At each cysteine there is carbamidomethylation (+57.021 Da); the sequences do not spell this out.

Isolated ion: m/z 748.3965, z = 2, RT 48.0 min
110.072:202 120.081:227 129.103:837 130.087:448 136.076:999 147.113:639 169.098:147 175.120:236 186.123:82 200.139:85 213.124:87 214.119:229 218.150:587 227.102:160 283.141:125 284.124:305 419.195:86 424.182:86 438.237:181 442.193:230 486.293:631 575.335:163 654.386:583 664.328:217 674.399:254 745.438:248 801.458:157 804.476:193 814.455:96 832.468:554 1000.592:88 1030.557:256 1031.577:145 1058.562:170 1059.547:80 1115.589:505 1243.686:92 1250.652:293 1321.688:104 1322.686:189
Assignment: RASFLVASPEGYAK
Assignment confidence: confident, 99%
Mods: none; Elemental formula: C68H106N18O20; Theoretical neutral mass: 1494.7831 Da; Bond coverage: 8 of 13; Observed mass: 1494.778 Da; Order not fixed by the main ion series: R1-L5, P9-E10
Annotation: 120.081 (F immonium) | 129.103 (y1-H2O) | 130.087 (y1-NH3) | 136.076 (Y immonium) | 147.113 (y1) | 200.139 (y2-H2O) | 218.150 (y2) | 227.102 (int. PE) | 284.124 (int. PEG) | 438.237 (y4) | 575.335 (b5) | 664.328 (y6) | 674.399 (b6) | 745.438 (b7) | 804.476 (a8) | 814.455 (b8-H2O) | 832.468 (b8) | 1058.562 (b10) | 1115.589 (b11) | 1250.652 (y12-H2O) | 1321.688 (y13-H2O)

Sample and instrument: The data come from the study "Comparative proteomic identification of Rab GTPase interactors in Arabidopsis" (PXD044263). Species sampled: Arabidopsis thaliana. Sample details: strain: Col-0; material: roots; treatment: naphthyl acetic acid; dose: 5 µM; time: 3 days after treatment (17 days growth); medium: 0.3x Murashige and Skoog, 1% sucrose, liquid; extract: anti-GFP co-immunoprecipitation of crosslinked microsomes. The proteins were cleaved with trypsin. Data were collected on Q Exactive.